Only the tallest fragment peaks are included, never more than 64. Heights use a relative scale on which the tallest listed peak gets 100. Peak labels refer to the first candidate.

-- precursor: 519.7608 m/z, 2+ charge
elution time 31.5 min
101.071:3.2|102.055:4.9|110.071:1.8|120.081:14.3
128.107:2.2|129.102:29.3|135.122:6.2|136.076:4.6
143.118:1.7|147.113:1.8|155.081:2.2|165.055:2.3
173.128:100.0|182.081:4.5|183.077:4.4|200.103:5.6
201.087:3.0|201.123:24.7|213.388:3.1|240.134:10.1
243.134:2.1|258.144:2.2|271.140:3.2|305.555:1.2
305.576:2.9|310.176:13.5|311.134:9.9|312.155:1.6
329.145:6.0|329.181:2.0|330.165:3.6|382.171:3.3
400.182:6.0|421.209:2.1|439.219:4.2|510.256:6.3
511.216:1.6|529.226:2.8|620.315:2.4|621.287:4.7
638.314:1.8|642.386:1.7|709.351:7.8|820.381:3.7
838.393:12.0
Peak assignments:
101.071 imm. Q
102.055 imm. E
136.076 imm. Y
173.128 a2
182.081 y1
183.077 EA-H2O internal
200.103 AQ internal
201.087 EA internal
201.123 b2
240.134 EK-H2O internal
243.134 LE internal
258.144 EK internal
271.140 AQA internal
310.176 y2
311.134 EAQ-H2O internal
312.155 b3-H2O
329.145 EAQ internal
329.181 AEK internal
330.165 b3
400.182 EAQA internal
421.209 y3-H2O
439.219 y3
510.256 y4
621.287 y5-NH3
638.314 y5
709.351 y6
820.381 y7-H2O
838.393 y7
Peptide: SLEAQAEKY
ID confidence: 0.99
PTMs: none; Chemical formula: C45H71N11O17; Theoretical neutral mass: 1037.5029 Da; Precursor mass error: +4.0 ppm; Peptide ends: one end was not made by the enzyme; Residues the ladder does not order: S1-L2

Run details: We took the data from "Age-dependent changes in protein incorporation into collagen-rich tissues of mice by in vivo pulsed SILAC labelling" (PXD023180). The sample under study is from Mus musculus. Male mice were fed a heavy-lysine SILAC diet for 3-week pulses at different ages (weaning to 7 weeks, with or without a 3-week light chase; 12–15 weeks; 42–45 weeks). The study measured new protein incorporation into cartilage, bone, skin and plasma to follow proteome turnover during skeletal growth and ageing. Conditions of this sample: treatment: pulsed SILAC heavy lysine diet. Digested with trypsin. Fragmentation was carried out by HCD.